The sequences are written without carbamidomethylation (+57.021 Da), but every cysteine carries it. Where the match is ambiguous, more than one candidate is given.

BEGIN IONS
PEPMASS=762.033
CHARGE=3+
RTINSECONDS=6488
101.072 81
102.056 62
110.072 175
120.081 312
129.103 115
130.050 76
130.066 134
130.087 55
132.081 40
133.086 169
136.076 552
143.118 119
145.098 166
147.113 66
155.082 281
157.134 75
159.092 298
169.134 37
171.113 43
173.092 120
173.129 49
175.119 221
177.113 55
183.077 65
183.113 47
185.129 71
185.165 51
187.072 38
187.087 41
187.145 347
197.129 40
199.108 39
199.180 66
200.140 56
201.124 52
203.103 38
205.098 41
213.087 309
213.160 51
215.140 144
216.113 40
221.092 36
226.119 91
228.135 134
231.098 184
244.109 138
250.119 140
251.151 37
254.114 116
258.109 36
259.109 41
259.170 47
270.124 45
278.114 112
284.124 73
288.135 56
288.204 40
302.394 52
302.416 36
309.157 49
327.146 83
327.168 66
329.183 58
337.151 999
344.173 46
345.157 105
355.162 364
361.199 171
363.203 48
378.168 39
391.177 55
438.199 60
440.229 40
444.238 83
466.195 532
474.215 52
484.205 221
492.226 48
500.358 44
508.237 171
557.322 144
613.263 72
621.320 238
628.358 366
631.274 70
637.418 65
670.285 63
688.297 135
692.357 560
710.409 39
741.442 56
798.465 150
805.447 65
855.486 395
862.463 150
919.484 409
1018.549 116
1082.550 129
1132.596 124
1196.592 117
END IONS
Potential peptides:
#1 (-17.03)-QAATEFGWTLNYGGIALM(+15.99)WR (prob. 99%)
Mods: cyclisation to pyroglutamate on the N-terminus and oxidation on M18; Chemical formula: C106H150N26O29S; Share of listed intensity explained: 84%; Order not shown by the fragments: Q1-A2, W8-L10
Explained peaks:
337.151: b4-H2O
692.357: y5
136.076: Y immonium
466.195: b5-H2O
919.484: y8
855.486: y8-CH4SO
628.358: y5-CH4SO
355.162: b4
187.145: TL-CO internal
120.081: F immonium
213.087: TE-H2O internal
159.092: W immonium
155.082: a2
621.320: y4
175.119: y1
484.205: b5
231.098: TE internal
361.199: y2
508.237: y3
145.098: AT-CO internal
798.465: y7-CH4SO
862.463: y7
215.140: TL internal
557.322: y4-CH4SO
250.119: NY-CO internal
244.109: GW internal
688.297: b7
228.135: LN internal
1082.550: y9
1132.596: y10-CH4SO
173.092: AT internal
143.118: GI-CO internal
1196.592: y10
1018.549: y9-CH4SO
254.114: b3
278.114: NY internal
345.157: GWT internal
226.119: a3
444.238: y3-CH4SO
327.146: GWT-H2O internal
101.072: Q immonium
157.134: IA-CO internal
613.263: b6-H2O
185.129: IA internal
631.274: b6
327.168: a4
805.447: y6
183.077: b2
670.285: b7-H2O
102.056: E immonium
329.183: TLN internal
200.140: LN-CO internal
741.442: y6-CH4SO
288.135: WT internal
391.177: FGW internal
492.226: FGWT internal
344.173: y2-NH3
270.124: WT-H2O internal
171.113: GI internal
205.098: FG internal
216.113: GW-CO internal
197.129: TL-H2O internal
378.168: TEF internal
203.103: TE-CO internal
221.092: YG internal

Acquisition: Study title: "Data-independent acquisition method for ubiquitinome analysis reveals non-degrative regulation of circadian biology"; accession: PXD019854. This one is from Homo sapiens. Conditions of this sample: strain: U2OS; material: cells; treatment: MG132 (proteasome inhibitor); dose: 10 µM; time: 4 h; medium: DMEM with 10% fetal bovine serum; extract: diGly (K-ε-GG) antibody enrichment; fraction: pool P2. Peptides were generated by digestion with trypsin. Instrument = Q Exactive; fragmentation = HCD.